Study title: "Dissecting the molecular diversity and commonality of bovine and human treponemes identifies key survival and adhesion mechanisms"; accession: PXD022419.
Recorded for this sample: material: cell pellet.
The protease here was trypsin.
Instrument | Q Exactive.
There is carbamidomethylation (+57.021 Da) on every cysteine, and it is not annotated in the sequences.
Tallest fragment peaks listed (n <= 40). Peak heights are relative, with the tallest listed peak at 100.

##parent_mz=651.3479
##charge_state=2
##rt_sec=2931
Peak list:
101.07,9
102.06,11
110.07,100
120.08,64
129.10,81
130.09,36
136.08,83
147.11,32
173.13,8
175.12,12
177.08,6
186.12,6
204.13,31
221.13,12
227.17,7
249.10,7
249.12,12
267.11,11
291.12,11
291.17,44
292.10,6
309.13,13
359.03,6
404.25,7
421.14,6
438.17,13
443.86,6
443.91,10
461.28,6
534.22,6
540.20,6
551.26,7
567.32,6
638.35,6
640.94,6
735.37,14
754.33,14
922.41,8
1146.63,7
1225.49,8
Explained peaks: imm(E) 102.06 | imm(H) 110.07 | y(1)-H2O 129.10 | y(1)-NH3 130.09 | imm(Y) 136.08 | y(1) 147.11 | y(2)-H2O 186.12 | y(2) 204.13 | internal IL 227.17 | internal HE-H2O 249.10 | internal HE 267.11 | b(3)-H2O 291.12 | y(3) 291.17 | b(3)-NH3 292.10 | b(3) 309.13 | y(4) 404.25 | b(4)-NH3 421.14 | b(4) 438.17 | b(5) 551.26 | y(5) 567.32 | y(6) 638.35 | b(7) 735.37
Possible sequences:
* NGHEILAYLSGK, probability 0.99
Chemical formula: C58H92N16O18
Explained intensity: 72%
From protein: Translation initiation factor IF-1 (infA, A0A0B7GUT3)
Position in protein: 28-39
Order taken from the database: N1-H3